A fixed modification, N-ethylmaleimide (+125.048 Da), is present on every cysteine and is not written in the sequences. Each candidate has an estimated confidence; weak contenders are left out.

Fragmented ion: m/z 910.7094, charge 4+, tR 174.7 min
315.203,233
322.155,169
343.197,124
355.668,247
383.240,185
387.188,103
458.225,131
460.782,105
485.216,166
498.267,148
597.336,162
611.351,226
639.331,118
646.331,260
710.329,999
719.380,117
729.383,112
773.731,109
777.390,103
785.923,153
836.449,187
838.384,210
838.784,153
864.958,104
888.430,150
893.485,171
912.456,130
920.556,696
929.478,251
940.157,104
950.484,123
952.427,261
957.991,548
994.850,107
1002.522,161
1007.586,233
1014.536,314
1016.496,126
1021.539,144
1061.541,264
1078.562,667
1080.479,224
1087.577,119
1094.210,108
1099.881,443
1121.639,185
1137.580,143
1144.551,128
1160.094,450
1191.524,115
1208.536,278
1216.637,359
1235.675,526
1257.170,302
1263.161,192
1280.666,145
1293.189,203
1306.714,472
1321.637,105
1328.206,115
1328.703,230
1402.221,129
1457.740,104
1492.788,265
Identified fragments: 383.240 y3 +HVK, 498.267 y4 +D, 611.351 y5 +L, 920.556 y8 +PLV, 460.782 y8^2+, 1007.586 y9 +S, 1121.639 y10 +N, 1235.675 y11 +N, 1306.714 y12 +A, 1492.788 y13 +W, 1002.522 y18^2+, 1087.577 y20^2+ +GL, 1257.170 y23^2+ +PNK, 1328.206 y25^2+ +AA, 940.157 y26^3+ +Y, 1061.541 y29^3+ +SNY, 1099.881 y30^3+ +D, 1137.580 y31^3+ +L, 343.197 b4, 458.225 b5 +D, 950.484 y17-NH3^2+, 1078.562 y20-H2O^2+, 315.203 a4, 387.188 int. SALD, 597.336 int. PNKGLS, 1328.703 y25^2+ 13C
Top candidate: ASALDSNYYAAPNKGLSPAQQWANNSPLVLDHVK, 0.99
PTMs: none
Monoisotopic mass: 3638.8118 Da
Mass error: -0.9 ppm
Intensity explained: 45%
Bonds covered: 17 of 33
Protein: Coatomer subunit alpha (alphaCOP, O77285)
Observed mass: 3638.808 Da
Order not fixed by the main ion series: A1-A3, S6-Y8, P12-K14, G15-L16, S17-Q21, P27-V29, H32-K34
Probably co-isolated: KLSHLLATHDLCITGEGLQYLQQNQPQYM[+15.9949]R (4+, m/z 910.71): 322.155 y2, 485.216 y3, 710.329 y5, 838.384 y6, 952.427 y7, 1321.637 y10

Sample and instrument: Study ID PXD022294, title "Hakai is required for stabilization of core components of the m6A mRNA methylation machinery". organism=Drosophila melanogaster. The sample: strain: S2R+; material: cells; genotype: control knockdown (lacZ dsRNA). The digesting enzyme was trypsin. The instrument in this experiment was Q Exactive Plus; ions were fragmented by HCD.